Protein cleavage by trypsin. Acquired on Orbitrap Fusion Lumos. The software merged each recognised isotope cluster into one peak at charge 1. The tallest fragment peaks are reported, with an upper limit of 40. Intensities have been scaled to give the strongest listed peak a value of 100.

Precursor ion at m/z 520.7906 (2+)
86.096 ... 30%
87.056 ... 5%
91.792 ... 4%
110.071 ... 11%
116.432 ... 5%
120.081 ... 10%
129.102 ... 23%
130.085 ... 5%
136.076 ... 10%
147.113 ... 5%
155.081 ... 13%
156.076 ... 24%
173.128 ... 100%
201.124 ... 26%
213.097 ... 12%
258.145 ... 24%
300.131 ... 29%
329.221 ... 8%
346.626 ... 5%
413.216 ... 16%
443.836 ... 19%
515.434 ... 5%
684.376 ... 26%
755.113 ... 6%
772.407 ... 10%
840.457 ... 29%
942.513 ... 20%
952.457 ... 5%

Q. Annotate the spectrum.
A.
immonium L/I 86.10
immonium H 110.07
y1 156.08
a2 173.13
b2 201.12
y2 213.10
b3 258.15
y3 300.13
y4 413.22
y7 684.38
y9 840.46

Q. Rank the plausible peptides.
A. SIGVGTLLSGH (prob. 99%)